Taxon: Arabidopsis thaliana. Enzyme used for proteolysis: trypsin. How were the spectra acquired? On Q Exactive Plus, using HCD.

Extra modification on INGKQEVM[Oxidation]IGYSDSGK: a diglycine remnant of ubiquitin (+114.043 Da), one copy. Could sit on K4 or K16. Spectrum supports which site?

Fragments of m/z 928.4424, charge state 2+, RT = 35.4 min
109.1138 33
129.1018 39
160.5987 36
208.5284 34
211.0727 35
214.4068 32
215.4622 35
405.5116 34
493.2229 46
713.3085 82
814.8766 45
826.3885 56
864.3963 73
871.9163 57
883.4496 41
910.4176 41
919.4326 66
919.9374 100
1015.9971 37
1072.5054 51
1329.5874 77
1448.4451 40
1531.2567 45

Modified at K4: INGK[GG]QEVM[Oxidation]IGYSDSGK. y8 at 826.3885, y10 at 1072.5054 and y12 at 1329.5874 can be explained by K4 but not by K16.

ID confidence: confident, 99%
Fragment matches:
y1-H2O 129.1018
y5 493.2229
y7 713.3085
y14++ 814.8766
y8 826.3885
y15++ 871.9163
b7 883.4496
parent-H2O++ 919.4326
parent-NH3++ 919.9374
y10 1072.5054
y12 1329.5874